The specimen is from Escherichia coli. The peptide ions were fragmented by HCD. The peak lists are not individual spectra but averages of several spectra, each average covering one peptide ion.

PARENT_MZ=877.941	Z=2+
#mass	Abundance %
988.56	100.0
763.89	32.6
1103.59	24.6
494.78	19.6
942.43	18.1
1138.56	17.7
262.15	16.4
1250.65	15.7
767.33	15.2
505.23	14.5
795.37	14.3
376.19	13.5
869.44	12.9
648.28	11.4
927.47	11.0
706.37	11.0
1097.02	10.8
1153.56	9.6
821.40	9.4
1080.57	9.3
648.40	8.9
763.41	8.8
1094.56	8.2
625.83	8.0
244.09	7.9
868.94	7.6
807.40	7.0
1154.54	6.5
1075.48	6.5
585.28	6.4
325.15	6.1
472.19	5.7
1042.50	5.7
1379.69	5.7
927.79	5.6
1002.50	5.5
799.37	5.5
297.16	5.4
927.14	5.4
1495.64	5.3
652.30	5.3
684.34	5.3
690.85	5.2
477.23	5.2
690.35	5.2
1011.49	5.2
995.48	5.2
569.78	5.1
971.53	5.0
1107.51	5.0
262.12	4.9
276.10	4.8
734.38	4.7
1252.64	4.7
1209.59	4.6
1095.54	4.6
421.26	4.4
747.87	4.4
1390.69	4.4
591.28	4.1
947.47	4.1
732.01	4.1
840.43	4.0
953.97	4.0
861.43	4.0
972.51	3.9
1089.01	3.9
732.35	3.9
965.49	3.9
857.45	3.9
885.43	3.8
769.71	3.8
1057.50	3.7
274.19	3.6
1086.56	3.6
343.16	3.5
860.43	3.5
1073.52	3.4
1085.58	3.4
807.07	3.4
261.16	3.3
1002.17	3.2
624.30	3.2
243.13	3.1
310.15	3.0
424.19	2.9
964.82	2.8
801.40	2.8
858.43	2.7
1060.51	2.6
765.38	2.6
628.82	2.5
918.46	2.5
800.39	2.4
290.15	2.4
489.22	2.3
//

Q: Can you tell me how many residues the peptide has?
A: Length: 14 residues.

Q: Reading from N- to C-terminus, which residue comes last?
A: Arginine, i.e. R.

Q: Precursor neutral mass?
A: 1753.867 Da, where the mass equals 2 times (m/z − 1.00728).

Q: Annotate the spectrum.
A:
internal LF 261.16
y2 274.19
internal DNL 343.16
b3 376.19
y3 421.26
internal FEF 424.19
a4 477.23
y8^2+ 494.78
b4 505.23
a5 624.30
y10^2+ 625.83
b5 652.30
y11^2+ 690.35
y11^2+ isotope 690.85
b12-H2O^2+ 732.35
y6 763.41
y12^2+ 763.89
b6 767.33
y13^2+ 821.40
precursor-H2O^2+ 868.94
precursor-H2O^2+ isotope 869.44
y8-NH3 971.53
y8 988.56
y9-H2O 1085.58
y9-NH3 1086.56
y9 1103.59
b9 1107.51
y10 1250.65
y11 1379.69

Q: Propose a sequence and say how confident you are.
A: LDFEFDPKDNLFVR
ID confidence: confident